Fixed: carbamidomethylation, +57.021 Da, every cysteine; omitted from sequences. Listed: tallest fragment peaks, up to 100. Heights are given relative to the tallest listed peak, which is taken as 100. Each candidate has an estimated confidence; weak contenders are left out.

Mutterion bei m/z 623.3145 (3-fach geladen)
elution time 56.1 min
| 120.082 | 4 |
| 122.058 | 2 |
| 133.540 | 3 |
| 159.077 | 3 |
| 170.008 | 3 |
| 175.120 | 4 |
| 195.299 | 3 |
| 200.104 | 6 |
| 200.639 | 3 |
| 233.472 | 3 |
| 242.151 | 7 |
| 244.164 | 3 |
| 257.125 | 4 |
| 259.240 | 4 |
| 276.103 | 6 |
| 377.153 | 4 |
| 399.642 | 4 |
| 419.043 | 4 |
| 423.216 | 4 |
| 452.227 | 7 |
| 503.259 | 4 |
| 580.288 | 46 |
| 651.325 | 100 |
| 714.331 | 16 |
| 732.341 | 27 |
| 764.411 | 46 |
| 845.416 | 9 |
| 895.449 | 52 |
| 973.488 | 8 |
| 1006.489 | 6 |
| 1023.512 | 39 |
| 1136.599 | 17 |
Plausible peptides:
1. SGMTGAQVIQMLAQNYR, probability 99%
Mods: none
Molecular formula: C78H130N24O25S2
Calculated mass: 1866.9080 Da
Error: +7.3 ppm
Backbone bonds with an ion: 10 of 16
Observed mass: 1866.922 Da
Order not fixed by the main ion series: S1-M3, G5-V8, N15-Y16
What each peak is: 651.325 [y_5] | 895.449 [y_7] | 764.411 [y_6] | 580.288 [y_4] | 1023.512 [y_8] | 732.341 [b_8] | 1136.599 [y_9] | 714.331 [b_8-H2O] | 845.416 [b_9] | 973.488 [b_10] | 242.151 [internal IQ] | 452.227 [y_3] | 1006.489 [y_8-NH3] | 200.104 [internal AQ] | 276.103 [b_3] | 377.153 [b_4] | 257.125 [internal GAQ] | 175.120 [y_1] | 159.077 [internal TG]

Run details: The analysed material came from Homo sapiens. Peptide fragmentation: HCD.